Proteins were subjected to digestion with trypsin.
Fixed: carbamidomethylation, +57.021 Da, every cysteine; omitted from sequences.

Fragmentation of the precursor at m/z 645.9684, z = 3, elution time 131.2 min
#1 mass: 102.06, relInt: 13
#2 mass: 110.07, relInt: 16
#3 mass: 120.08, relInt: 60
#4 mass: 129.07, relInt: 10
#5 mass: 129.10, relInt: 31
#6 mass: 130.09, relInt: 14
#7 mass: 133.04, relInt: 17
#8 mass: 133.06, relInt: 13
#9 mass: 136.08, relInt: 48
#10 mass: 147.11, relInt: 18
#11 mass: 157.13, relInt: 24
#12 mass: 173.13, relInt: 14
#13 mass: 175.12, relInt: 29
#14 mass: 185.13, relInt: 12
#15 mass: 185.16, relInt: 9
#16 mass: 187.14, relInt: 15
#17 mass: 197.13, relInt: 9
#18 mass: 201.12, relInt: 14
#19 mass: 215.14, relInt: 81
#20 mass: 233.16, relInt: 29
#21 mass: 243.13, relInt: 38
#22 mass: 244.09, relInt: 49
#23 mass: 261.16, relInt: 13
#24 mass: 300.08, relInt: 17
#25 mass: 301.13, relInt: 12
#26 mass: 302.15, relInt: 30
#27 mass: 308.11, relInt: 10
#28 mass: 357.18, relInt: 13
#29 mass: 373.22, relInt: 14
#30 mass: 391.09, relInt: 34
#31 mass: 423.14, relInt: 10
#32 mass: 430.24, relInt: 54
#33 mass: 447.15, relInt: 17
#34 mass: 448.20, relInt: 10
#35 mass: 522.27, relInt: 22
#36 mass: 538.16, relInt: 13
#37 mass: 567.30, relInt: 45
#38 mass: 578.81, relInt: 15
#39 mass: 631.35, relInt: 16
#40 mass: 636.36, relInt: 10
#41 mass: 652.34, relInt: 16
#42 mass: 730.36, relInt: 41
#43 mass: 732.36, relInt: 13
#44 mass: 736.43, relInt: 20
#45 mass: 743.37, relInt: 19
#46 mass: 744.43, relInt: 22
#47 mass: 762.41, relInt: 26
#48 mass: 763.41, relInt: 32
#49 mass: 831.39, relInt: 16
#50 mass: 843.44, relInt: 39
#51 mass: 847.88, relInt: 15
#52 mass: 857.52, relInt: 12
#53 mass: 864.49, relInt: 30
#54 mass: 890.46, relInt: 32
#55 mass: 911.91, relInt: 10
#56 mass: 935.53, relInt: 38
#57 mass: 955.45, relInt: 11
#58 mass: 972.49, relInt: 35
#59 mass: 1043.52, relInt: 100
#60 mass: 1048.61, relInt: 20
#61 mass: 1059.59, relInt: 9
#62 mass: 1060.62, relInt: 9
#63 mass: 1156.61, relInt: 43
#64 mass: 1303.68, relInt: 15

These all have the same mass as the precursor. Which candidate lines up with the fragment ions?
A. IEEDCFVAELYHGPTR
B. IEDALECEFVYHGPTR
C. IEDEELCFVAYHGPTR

IEEDCFVAELYHGPTR, option A. Looking at matched b and y ions, we get 11 for A, 7 for B and 7 for C.

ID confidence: firm
Assignments:
  102.06 imm. E
  110.07 imm. H
  120.08 imm. F
  133.04 imm. C(cam)
  136.08 imm. Y
  175.12 y1
  215.14 a2
  243.13 b2
  301.13 int(YH)
  308.11 int(CF)
  373.22 y3
  423.14 int(DCF)
  430.24 y4
  522.27 y9++
  567.30 y5
  730.36 y6
  843.44 y7
  911.91 y15++
  955.45 y8-NH3
  972.49 y8
  1043.52 y9